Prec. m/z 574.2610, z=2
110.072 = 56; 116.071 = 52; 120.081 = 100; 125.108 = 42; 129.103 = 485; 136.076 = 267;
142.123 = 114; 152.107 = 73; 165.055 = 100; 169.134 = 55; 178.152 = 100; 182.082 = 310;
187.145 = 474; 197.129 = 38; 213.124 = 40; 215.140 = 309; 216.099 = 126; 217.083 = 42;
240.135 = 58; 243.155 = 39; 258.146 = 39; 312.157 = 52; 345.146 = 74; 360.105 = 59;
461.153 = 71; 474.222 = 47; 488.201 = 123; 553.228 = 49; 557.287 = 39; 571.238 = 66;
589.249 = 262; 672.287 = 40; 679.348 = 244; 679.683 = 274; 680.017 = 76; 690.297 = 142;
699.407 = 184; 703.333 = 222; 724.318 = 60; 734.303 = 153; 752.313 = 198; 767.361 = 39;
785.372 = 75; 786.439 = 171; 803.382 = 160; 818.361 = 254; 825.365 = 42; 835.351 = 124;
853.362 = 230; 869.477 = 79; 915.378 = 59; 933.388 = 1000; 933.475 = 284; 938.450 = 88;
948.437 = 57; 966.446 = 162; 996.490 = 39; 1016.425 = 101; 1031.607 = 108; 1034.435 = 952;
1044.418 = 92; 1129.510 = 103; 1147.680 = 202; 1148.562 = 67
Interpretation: LTDDEKTYY [99%]
PTMs: none
Molecular formula: C51H74N10O20
Intensity explained: 52%
Cleavages seen: 6 of 8
Protein: Enolase-phosphatase E1 (ENOPH1, Q9UHY7)
Organism: Homo sapiens
Measured neutral mass: 1146.507 Da
Order not shown by the fragments: E5-T7
Fragment matches:
  136.076 immonium Y
  182.082 y1
  187.145 a2
  197.129 b2-H2O
  215.140 b2
  217.083 internal TD
  240.135 internal EK-H2O
  258.146 internal EK
  312.157 b3-H2O
  345.146 y2
  360.105 internal DDE
  461.153 internal TDDE
  474.222 internal DEKT
  488.201 internal DDEK
  703.333 y5
  785.372 b7-H2O
  803.382 b7
  818.361 y6
  915.378 y7-H2O
  933.388 y7
  938.450 a8
  948.437 b8-H2O
  966.446 b8
  1016.425 y8-H2O
  1034.435 y8

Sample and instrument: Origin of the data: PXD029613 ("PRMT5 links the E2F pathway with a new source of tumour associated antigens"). Sample species: Homo sapiens. Conditions of this sample: strain: HCT116; material: colon cancer cells. The samples were not digested with a protease. Instrument of acquisition: Orbitrap Fusion Lumos.